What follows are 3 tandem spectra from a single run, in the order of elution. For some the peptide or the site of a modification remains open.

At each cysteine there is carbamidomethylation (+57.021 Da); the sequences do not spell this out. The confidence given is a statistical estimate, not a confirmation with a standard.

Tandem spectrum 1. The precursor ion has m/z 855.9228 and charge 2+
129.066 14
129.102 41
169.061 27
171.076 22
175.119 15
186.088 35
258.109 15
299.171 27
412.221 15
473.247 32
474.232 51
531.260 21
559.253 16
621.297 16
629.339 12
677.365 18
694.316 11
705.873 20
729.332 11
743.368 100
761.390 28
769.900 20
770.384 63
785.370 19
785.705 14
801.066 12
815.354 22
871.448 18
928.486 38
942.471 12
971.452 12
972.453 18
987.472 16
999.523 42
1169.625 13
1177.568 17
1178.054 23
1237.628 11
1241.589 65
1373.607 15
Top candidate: GDQGPSGLAGKP[+15.9949]GVP[+15.9949]GER
Confidence in the match: favoured, 70%
Alternative assignments: another sequence or form - outside chance, 30%
Labelled peaks:
129.066 14 ?
129.102 41 ?
169.061 27 ?
171.076 22 ?
175.119 15 y1
186.088 35 ?
258.109 15 ?
299.171 27 internal-GKP[+15.9949]
412.221 15 ?
473.247 32 ?
474.232 51 y4
531.260 21 ?
559.253 16 ?
621.297 16 ?
629.339 12 ?
677.365 18 y14^2
694.316 11 b8-H2O
705.873 20 y15^2
729.332 11 ?
743.368 100 y7
761.390 28 y16-NH3^2
769.900 20 y16^2
770.384 63 ?
785.370 19 ?
785.705 14 ?
801.066 12 ?
815.354 22 ?
871.448 18 ?
928.486 38 y9
942.471 12 ?
971.452 12 ?
972.453 18 ?
987.472 16 ?
999.523 42 y10
1169.625 13 y12
1177.568 17 ?
1178.054 23 ?
1237.628 11 b14
1241.589 65 ?
1373.607 15 ?

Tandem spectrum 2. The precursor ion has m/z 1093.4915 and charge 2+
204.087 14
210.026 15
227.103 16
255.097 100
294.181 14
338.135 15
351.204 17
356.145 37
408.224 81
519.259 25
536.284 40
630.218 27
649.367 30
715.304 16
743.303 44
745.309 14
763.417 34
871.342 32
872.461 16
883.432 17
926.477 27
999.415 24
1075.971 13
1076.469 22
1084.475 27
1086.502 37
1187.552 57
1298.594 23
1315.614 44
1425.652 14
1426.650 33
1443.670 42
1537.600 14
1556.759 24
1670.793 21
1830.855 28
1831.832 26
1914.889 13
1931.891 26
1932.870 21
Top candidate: NHTCNLQQTCYNLQGGFK selected as M+3
Confidence in the match: favoured, 75%
Alternative assignments: N[+0.9840]HTCNLQQTCYNLQGGFK selected as M+2 - outside chance, 10%; NHTCN[+0.9840]LQQTCYNLQGGFK selected as M+2 - outside chance, 10%
Labelled peaks for the first candidate:
204.087 14 ?
210.026 15 ?
227.103 16 ?
255.097 100 ?
294.181 14 y2
338.135 15 ?
351.204 17 y3
356.145 37 ?
408.224 81 y4
519.259 25 y5-NH3
536.284 40 y5
630.218 27 ?
649.367 30 y6
715.304 16 ?
743.303 44 ?
745.309 14 ?
763.417 34 y7
871.342 32 ?
872.461 16 ?
883.432 17 ?
926.477 27 y8
999.415 24 ?
1075.971 13 ?
1076.469 22 ?
1084.475 27 ?
1086.502 37 y9
1187.552 57 y10
1298.594 23 y11-NH3
1315.614 44 y11
1425.652 14 y12-H2O
1426.650 33 y12-NH3
1443.670 42 y12
1537.600 14 ?
1556.759 24 y13
1670.793 21 y14
1830.855 28 y15
1831.832 26 ?
1914.889 13 ?
1931.891 26 y16
1932.870 21 ?

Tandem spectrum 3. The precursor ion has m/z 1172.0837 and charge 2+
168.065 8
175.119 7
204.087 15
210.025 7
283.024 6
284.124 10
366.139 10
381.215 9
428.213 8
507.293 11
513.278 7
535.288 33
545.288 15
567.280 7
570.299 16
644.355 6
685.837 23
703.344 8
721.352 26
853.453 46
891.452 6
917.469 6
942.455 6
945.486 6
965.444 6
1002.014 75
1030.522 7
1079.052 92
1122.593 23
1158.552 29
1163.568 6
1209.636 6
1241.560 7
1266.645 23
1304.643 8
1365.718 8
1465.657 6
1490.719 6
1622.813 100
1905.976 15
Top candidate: GEPGPP[+15.9949]GLP[+15.9949]GSVGSP[+15.9949]GVP[+15.9949]GIGPP[+15.9949]GAR
Confidence in the match: favoured, 65%
Alternative assignments: another sequence or form - outside chance, 35%
Labelled peaks:
168.065 8 ?
175.119 7 y1
204.087 15 ?
210.025 7 ?
283.024 6 ?
284.124 10 b3
366.139 10 ?
381.215 9 internal-PP[+15.9949]GL
428.213 8 ?
507.293 11 ?
513.278 7 y5
535.288 33 internal-PGPP[+15.9949]GL
545.288 15 ?
567.280 7 ?
570.299 16 y6
644.355 6 ?
685.837 23 ?
703.344 8 b8-H2O
721.352 26 b8
853.453 46 y9
891.452 6 ?
917.469 6 ?
942.455 6 ?
945.486 6 ?
965.444 6 ?
1002.014 75 y22^2
1030.522 7 y23^2
1079.052 92 y24^2
1122.593 23 y12
1158.552 29 ?
1163.568 6 p-NH3^2
1209.636 6 ?
1241.560 7 ?
1266.645 23 y14
1304.643 8 ?
1365.718 8 y15
1465.657 6 ?
1490.719 6 b17
1622.813 100 y18
1905.976 15 y21

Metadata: Derived from Homo sapiens. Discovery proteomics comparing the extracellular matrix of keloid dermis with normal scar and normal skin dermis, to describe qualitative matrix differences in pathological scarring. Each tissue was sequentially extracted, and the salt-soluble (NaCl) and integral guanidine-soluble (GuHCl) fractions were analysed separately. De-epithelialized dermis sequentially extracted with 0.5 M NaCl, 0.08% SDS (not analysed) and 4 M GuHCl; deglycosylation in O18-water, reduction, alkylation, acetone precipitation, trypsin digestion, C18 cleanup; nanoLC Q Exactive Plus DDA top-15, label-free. Sample conditions: material: dermis (de-epithelialized skin); extract: 0.5 M sodium chloride (loosely bound ECM fraction). The protease here was trypsin.